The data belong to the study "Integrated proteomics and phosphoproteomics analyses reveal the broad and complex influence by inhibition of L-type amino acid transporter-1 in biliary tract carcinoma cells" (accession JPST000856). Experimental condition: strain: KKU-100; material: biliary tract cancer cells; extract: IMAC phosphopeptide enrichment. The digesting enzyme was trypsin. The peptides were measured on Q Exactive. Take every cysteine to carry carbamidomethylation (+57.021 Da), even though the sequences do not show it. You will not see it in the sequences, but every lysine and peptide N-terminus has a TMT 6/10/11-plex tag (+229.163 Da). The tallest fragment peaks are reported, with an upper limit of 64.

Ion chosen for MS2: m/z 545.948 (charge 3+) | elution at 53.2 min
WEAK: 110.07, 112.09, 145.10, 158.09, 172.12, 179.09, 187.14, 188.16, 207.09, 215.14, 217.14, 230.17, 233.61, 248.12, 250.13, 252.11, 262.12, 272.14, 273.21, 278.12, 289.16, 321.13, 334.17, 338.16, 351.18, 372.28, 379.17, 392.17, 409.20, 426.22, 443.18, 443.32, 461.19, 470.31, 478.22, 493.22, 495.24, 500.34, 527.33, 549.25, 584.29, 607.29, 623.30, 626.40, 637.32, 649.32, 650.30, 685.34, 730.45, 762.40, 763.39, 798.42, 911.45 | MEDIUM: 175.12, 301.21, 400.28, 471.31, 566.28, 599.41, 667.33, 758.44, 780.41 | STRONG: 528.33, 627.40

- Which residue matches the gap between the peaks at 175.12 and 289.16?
  Taking the difference yields 114.04, in agreement with asparagine (N), residue mass 114.04.

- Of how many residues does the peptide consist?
  It has 13 residues.

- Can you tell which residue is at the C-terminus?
  It is arginine (R).

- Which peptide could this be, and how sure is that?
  {"AVAGVMITAS[Phospho]HNR": 0.95}

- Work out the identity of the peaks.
  110.07	immonium H
112.09	immonium R-17
158.09	y1-17
175.12	y1
187.14	int(IT-28)
215.14	int(IT)
230.17	whole tag
248.12	y4-98^2
252.11	int(HN)
272.14	y2-17
273.21	a1
289.16	y2
301.21	b1
334.17	y6-98^2
372.28	a2
400.28	b2
409.20	y3-17
426.22	y3
443.32	a3
471.31	b3
495.24	y4-98
500.34	a4
528.33	b4
566.28	y5-98
599.41	a5
627.40	b5
667.33	y6-98
730.45	a6
758.44	b6
780.41	y7-98
911.45	y8-98

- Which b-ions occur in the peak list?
  b1, b2, b3, b4, b5 and b6.